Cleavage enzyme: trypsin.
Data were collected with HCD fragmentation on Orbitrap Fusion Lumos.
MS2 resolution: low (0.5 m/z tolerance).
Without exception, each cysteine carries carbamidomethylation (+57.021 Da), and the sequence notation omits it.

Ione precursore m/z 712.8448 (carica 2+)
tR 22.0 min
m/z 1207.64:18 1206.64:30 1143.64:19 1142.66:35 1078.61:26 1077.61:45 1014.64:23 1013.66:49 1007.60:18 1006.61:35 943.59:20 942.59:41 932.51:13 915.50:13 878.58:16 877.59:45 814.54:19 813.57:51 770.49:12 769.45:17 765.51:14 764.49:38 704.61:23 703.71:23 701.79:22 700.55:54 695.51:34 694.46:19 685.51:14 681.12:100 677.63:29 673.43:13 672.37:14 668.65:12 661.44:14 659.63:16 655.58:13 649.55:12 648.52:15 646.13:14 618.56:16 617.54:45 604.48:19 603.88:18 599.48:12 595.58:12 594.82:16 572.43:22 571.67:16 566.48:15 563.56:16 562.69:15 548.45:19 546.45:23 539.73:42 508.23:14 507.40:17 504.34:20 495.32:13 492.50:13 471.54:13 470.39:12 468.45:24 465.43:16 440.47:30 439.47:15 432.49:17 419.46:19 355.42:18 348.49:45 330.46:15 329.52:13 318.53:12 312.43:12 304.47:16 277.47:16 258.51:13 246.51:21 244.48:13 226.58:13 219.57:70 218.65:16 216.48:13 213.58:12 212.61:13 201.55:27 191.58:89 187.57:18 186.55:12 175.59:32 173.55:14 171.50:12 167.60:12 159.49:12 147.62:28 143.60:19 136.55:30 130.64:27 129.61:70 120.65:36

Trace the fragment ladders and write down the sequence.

With a charge of 2+, the precursor at m/z 712.8448 amounts to 1423.675 Da as a neutral molecule.

Start at 19.018 (water plus a proton) and follow the y series from the C-terminus:
y2 304.47: +285.45 = a gap that may be E + R, or V + W (this step gives no order)
y3 432.49: +128.02 = K/Q
y4 546.45: +113.96 = N
y5 617.54: +71.09 = A
y6 764.49: +146.95 = tentatively F, or M(+15.99)
y7 877.59: +113.10 = L/I
y8 1006.61: +129.02 = E
y9 1077.61: +71.00 = A
y10 1206.64: +129.03 = E
Last y -> MH+ (whole peptide): 218.04 = a gap that may be A + F, or A + M(+15.99), or M + S (this step gives no order)

The b-ion series, read from the N-terminus, with a start of 1.007 (one proton):
b(n) 348.49: +347.48 = a gap, left open
b(n) 419.46: +70.97 = A
b(n) 548.45: +128.99 = E
b(n) 661.44: +112.99 = L/I

The steps fix [218.04 Da]EAEL[146.95 Da]AN(K/Q)[285.45 Da], where a mass stands for residues that they leave open. Read L as L or I.

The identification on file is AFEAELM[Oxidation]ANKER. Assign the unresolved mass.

AF accounts for the 218.04 gap (calc. 218.106).
M[Oxidation] accounts for the 146.95 gap (calc. 147.035).
ER accounts for the 285.45 gap (calc. 285.144).
The whole peptide comes to 1423.677 Da, against 1423.675 measured.

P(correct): 99%
Annotated peaks: 348.49 (b3), 1077.61 (y9), 617.54 (y5), 877.59 (y7), 539.73 (y9++), 764.49 (y6), 1006.61 (y8), 1206.64 (y10), 677.63 (y11++), 1078.61 (y9 M+1), 546.45 (y4), 419.46 (b4), 548.45 (b5), 1007.60 (y8 M+1), 1207.64 (y10 M+1), 432.49 (y3), 878.58 (y7 M+1), 304.47 (y2), 618.56 (y5 M+1), 439.47 (y7++), 661.44 (b6), 765.51 (y6 M+1), 599.48 (y5-H2O)